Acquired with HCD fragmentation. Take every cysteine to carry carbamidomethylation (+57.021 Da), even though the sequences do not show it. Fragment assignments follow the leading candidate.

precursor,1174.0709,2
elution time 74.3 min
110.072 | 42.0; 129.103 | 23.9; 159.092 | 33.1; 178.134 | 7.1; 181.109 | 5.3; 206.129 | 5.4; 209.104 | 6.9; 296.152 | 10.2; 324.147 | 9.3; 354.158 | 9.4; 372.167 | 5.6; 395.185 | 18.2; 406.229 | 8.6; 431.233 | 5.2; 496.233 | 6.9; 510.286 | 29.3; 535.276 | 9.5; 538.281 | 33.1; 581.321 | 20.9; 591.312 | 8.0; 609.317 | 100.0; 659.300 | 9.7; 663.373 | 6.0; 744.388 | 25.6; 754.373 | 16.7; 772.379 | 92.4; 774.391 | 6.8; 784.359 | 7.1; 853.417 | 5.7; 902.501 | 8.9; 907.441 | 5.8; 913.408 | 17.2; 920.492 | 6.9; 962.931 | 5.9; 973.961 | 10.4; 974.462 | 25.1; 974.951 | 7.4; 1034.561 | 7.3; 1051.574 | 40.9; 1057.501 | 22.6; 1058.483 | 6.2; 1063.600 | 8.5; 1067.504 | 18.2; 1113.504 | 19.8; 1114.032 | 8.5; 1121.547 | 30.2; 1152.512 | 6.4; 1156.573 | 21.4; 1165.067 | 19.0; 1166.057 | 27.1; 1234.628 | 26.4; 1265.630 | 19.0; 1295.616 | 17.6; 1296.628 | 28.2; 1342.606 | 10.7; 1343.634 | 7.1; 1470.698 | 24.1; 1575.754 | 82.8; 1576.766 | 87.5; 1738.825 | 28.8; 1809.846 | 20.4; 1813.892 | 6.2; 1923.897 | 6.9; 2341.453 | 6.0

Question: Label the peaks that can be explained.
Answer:
ion	m/z
imm. H	110.072
imm. W	159.092
internal HA-CO	181.109
internal HA	209.104
internal WH-CO	296.152
internal WH	324.147
internal HAY	372.167
internal WHA	395.185
y4	406.229
internal TWHA	496.233
a4	510.286
y5	535.276
b4	538.281
a5	581.321
b5-H2O	591.312
b5	609.317
y6	663.373
a6	744.388
b6-H2O	754.373
b6	772.379
y7-H2O	774.391
y8-H2O	902.501
y8	920.492
b16-NH3²⁺	962.931
y17²⁺	973.961
y9	1034.561
b18²⁺	1057.501
y18-NH3²⁺	1058.483
b9	1113.504
b19²⁺	1121.547
p-H2O²⁺	1165.067
y11	1234.628
y14	1575.754
y14 isotope	1576.766
y15	1738.825
y16	1809.846
b16-H2O	1923.897

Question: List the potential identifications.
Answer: LTWHAYPEDAENKEKETAKS (prob. 0.99)